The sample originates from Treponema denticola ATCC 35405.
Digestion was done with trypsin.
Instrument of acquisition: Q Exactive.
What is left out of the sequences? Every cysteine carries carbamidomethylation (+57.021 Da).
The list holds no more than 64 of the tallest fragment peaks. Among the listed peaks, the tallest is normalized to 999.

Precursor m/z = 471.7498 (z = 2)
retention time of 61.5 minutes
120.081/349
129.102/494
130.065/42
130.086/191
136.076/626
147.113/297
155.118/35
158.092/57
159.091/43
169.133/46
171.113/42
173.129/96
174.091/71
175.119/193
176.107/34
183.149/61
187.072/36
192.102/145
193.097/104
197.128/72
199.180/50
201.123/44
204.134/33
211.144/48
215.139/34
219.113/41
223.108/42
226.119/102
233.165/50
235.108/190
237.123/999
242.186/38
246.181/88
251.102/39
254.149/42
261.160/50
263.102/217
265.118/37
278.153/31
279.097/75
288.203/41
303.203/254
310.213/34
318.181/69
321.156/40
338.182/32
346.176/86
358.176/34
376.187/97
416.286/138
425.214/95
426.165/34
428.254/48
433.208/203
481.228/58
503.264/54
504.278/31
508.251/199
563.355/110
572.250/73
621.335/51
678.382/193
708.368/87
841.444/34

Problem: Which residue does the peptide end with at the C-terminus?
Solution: That is lysine (K).

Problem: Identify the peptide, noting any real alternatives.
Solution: TYDFLGVK
How sure: very high

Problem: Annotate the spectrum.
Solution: 120.08 = Imm-F, 129.10 = y1-H2O, 130.09 = y1-NH3, 136.08 = Imm-Y, 147.11 = y1, 171.11 = int LG, 233.17 = int FL-CO, 235.11 = int DF-CO, 237.12 = a2, 246.18 = y2, 251.10 = int YD-CO, 261.16 = int FL, 263.10 = int DF, 265.12 = b2, 279.10 = int YD, 303.20 = y3, 318.18 = int FLG, 376.19 = int DFL, 416.29 = y4, 426.17 = int YDF, 433.21 = int DFLG, 563.36 = y5, 678.38 = y6, 841.44 = y7